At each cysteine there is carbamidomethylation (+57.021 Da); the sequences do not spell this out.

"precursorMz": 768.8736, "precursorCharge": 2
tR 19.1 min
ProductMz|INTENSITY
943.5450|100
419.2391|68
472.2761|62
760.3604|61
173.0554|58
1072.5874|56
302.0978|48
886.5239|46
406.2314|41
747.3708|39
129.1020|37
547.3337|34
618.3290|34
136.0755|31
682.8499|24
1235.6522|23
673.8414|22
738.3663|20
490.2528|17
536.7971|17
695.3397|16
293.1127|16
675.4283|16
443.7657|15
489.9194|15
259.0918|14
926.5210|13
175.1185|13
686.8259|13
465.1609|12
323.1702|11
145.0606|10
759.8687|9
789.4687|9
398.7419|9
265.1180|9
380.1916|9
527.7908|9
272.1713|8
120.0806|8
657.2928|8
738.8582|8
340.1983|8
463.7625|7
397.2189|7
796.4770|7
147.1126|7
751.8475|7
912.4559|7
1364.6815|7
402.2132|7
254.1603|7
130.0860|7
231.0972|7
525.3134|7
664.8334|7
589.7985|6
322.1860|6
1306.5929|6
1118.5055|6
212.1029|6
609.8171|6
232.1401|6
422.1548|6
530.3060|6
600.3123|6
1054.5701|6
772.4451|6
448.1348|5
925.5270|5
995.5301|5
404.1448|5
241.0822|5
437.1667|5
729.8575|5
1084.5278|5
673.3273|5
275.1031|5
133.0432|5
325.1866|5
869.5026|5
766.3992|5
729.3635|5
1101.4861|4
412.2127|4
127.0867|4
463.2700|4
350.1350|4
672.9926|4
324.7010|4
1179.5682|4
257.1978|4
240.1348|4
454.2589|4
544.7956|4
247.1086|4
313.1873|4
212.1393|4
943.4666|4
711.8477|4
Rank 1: [Carbamyl]-EEYEGPNKKPRF (confident)
PTMs: carbamylation on the N-terminus; Calculated monoisotopic mass: 1535.7369 Da; Precursor error: -2.7 ppm; Protein match: Splicing factor, proline- and glutamine-rich (SFPQ, P23246); Residues: 696-707
What each peak is: imm. F (120.08), imm. Y (136.08), a1 (145.06), b1 (173.06), internal PN (212.10), internal PR (254.16), internal KK (257.20), internal EY-CO (265.12), internal EY-H2O (275.10), internal EY (293.11), b2 (302.10), y2 (322.19), internal PNK (340.20), internal YEG (350.14), internal GPNK (397.22), y3-NH3 (402.21), internal EYE-H2O (404.14), y3 (419.24), internal EYE (422.15), a3 (437.17), y7²⁺ (443.77), y8-NH3²⁺ (463.76), b3 (465.16), y8²⁺ (472.28), y9-H2O²⁺ (527.79), y4-NH3 (530.31), y9²⁺ (536.80), y4 (547.33), y10-NH3²⁺ (609.82), y10²⁺ (618.33), y11-H2O²⁺ (673.84), y5 (675.43), y11²⁺ (682.85), p-H2O²⁺ (759.87), p-NH3²⁺ (760.36), y6-NH3 (772.45), y6 (789.47), y7-NH3 (869.50), y7 (886.52), y8-NH3 (926.52), y8 (943.55), y9-H2O (1054.57), y9 (1072.59), b9-NH3 (1101.49), b9 (1118.51), y10 (1235.65), y11 (1364.68)

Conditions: Source species: Homo sapiens. The sample: clinical group: histologically normal; time: adult; material: natural killer cells; extract: basic reversed-phase peptide fractionation; method: basic reversed-phase fractionation, LTQ Orbitrap Elite; fraction: 15. Frag. method: HCD.